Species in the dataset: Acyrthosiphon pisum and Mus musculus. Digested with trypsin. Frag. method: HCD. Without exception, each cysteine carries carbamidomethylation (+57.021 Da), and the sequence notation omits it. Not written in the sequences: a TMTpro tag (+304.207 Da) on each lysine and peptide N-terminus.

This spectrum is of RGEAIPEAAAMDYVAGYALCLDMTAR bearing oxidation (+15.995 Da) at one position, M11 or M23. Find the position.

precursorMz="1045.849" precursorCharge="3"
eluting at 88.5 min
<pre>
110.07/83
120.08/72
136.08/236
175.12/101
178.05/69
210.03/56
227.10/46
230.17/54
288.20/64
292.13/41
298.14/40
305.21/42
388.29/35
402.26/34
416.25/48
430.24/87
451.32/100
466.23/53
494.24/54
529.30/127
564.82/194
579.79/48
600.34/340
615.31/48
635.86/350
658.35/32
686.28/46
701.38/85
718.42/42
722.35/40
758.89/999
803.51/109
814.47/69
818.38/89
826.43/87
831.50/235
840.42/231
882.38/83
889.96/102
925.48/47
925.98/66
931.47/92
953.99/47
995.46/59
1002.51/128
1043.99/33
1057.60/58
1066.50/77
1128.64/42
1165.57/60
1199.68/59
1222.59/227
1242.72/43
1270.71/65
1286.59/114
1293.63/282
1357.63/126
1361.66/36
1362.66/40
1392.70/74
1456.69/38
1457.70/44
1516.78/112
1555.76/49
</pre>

The site turns out to be M23: RGEAIPEAAAMDYVAGYALCLDM[Oxidation]TAR. The observation of b(12)(2+) at 758.89, b(13)(2+) at 840.42 and y(12) at 1357.63 is consistent with M23 and inconsistent with M11.

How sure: almost certain
Explained peaks: [(136.08, "immonium Y"), (175.12, "y(1)"), (227.10, "internal PE"), (292.13, "internal AGY"), (298.14, "internal PEA"), (305.21, "tag ion"), (416.25, "b(5)(2+)"), (430.24, "y(4)-64"), (494.24, "y(4)"), (529.30, "b(7)(2+)"), (564.82, "b(8)(2+)"), (600.34, "b(9)(2+)"), (635.86, "b(10)(2+)"), (658.35, "y(6)-64"), (701.38, "b(11)(2+)"), (718.42, "b(4)"), (722.35, "y(6)"), (758.89, "b(12)(2+)"), (803.51, "a(5)"), (814.47, "b(5)-17"), (818.38, "y(7)-64"), (831.50, "b(5)"), (840.42, "b(13)(2+)"), (882.38, "y(7)"), (889.96, "b(14)(2+)"), (925.48, "b(15)(2+)"), (925.98, "b(15)(2+)+i"), (931.47, "y(8)-64"), (953.99, "b(16)(2+)"), (995.46, "y(8)"), (1002.51, "y(9)-64"), (1057.60, "b(7)"), (1066.50, "y(9)"), (1128.64, "b(8)"), (1165.57, "y(10)-64"), (1199.68, "b(9)"), (1222.59, "y(11)-64"), (1242.72, "a(10)"), (1270.71, "b(10)"), (1286.59, "y(11)"), (1293.63, "y(12)-64"), (1357.63, "y(12)"), (1392.70, "y(13)-64"), (1456.69, "y(13)"), (1457.70, "y(13)+i"), (1516.78, "b(12)"), (1555.76, "y(14)-64")]